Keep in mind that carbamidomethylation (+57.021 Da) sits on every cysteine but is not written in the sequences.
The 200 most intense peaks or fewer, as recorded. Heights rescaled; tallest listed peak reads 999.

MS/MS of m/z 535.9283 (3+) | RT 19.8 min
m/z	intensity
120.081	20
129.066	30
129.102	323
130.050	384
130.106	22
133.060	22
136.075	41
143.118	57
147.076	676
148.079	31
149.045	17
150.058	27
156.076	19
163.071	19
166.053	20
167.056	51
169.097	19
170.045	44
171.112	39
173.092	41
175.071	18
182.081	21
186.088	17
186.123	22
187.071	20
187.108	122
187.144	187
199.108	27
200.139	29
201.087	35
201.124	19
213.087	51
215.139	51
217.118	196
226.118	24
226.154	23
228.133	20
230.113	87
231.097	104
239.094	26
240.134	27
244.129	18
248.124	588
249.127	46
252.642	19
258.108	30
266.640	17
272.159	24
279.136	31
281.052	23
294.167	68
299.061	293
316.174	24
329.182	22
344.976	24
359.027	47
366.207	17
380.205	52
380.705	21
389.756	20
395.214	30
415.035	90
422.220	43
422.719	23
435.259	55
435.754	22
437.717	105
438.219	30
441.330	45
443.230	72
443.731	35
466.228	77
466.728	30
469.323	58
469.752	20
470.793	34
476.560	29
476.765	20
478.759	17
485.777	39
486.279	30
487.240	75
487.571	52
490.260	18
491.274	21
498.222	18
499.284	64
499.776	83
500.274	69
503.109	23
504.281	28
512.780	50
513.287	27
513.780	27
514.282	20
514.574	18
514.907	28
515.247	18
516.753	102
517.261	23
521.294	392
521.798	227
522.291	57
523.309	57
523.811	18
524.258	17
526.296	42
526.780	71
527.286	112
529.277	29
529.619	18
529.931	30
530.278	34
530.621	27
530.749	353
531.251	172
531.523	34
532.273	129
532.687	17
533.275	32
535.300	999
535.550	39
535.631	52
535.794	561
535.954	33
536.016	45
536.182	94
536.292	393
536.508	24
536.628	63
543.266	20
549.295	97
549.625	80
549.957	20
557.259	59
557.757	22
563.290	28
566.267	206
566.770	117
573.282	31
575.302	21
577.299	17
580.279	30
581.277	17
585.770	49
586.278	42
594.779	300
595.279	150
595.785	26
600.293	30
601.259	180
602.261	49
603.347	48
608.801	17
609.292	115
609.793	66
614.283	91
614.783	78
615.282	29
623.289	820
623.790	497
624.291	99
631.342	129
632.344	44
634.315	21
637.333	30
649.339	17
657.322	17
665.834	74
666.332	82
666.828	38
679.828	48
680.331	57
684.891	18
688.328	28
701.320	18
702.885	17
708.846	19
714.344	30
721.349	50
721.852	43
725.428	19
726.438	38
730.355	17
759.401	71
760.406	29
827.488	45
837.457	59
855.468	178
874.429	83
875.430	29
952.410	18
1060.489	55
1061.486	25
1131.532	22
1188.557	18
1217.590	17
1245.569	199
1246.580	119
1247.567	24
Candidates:
  RHTHVQDGEAGGITQ (0.99)
Modified residues: none; Elemental formula: C65H104N24O24; Calculated mass: 1604.7655 Da; Backbone bonds with an ion: 13 of 14; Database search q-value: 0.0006; Protein match: Eukaryotic translation initiation factor 5B (EIF5B, O60841); Residues: 652-666; Taxon: Homo sapiens; Measured neutral mass: 1604.763 Da; Stretches of unproven order: R1-H2
Marked peaks: 129.066 is y1-18; 130.050 is y1-17; 143.118 is int. GI-28; 147.076 is y1; 148.079 is y1 isotope; 171.112 is int. GI; 173.092 is int. EA-28; 186.088 is int. AGG; 187.071 is int. GE; 187.144 is int. IT-28; 200.139 is int. VQ-28; 201.087 is int. EA; 215.139 is int. IT; 228.133 is int. VQ; 230.113 is y2-18; 231.097 is y2-17; 248.124 is y2; 249.127 is y2 isotope; 258.108 is int. GEA; 266.640 is b4^2; 272.159 is int. GIT; 294.167 is b2; 316.174 is b5^2; 329.182 is int. GGIT; 380.205 is b6^2; 380.705 is b6^2 isotope; 395.214 is b3; 437.717 is b7^2; 438.219 is b7^2 isotope; 466.228 is b8^2; 466.728 is b8^2 isotope; 504.281 is a4; 529.931 is precursor-18^3; 530.749 is b9^2; 531.251 is b9^2 isotope; 532.273 is b4; 533.275 is b4 isotope; 557.259 is b10-18^2; 557.757 is b10-18^2 isotope; 566.267 is b10^2; 566.770 is b10^2 isotope; 585.770 is b11-18^2; 594.779 is b11^2; 595.279 is b11^2 isotope; 595.785 is b11^2 2nd isotope; 603.347 is a5; 614.283 is b12-18^2; 614.783 is b12-18^2 isotope; 615.282 is b12-18^2 2nd isotope; 623.289 is b12^2; 623.790 is b12^2 isotope; 624.291 is b12^2 2nd isotope; 631.342 is b5; 632.344 is b5 isotope; 657.322 is y7-18; 679.828 is b13^2; 680.331 is b13^2 isotope; 714.344 is y8-18; 721.349 is b14-18^2; 721.852 is b14-18^2 isotope; 730.355 is b14^2; 759.401 is b6; 760.406 is b6 isotope; 874.429 is b7; 875.430 is b7 isotope; 1060.489 is b9; 1061.486 is b9 isotope; 1131.532 is b10; 1188.557 is b11; 1245.569 is b12; 1246.580 is b12 isotope

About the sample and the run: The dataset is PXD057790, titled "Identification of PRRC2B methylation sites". Organism of origin: Homo sapiens. Anti-HA immunoprecipitation from HEK 293T cells; S-trap digestion with chymotrypsin, reduction and alkylation, Oasis HLB cleanup; nanoAcquity nanoLC on Q Exactive Plus, DDA Top10; Proteome Discoverer search for arginine methylation. The proteins had been digested by chymotrypsin. Method used for fragmentation: HCD.